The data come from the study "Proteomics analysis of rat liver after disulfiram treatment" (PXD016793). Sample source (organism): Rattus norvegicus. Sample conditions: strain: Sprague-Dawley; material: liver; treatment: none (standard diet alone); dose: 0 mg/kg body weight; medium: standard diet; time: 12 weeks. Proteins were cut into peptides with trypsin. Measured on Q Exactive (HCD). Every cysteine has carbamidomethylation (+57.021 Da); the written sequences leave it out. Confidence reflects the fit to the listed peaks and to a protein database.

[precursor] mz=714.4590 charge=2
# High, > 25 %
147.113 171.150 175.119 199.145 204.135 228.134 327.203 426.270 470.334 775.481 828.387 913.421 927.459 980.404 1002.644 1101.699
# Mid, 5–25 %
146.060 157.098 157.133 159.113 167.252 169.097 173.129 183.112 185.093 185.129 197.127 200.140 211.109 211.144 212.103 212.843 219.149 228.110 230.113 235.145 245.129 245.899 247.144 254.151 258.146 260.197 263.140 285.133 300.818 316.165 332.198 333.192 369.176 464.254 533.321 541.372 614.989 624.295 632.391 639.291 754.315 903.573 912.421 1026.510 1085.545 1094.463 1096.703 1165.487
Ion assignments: 147.113: y1, 260.197: y2, 470.334: y4, 541.372: y5, 775.481: y7, 903.573: y8, 1002.644: y9, 1101.699: y10, 199.145: b2, 327.203: b3, 426.270: b4, 632.391: b12-H2O++, 171.150: a2
Peptide: VVQVVKPHAPLIK (0.99)
Chemical formula: C68H118N18O15 | Observed mass: 1426.903 Da | Order taken from the database: P7-H8, P10-L11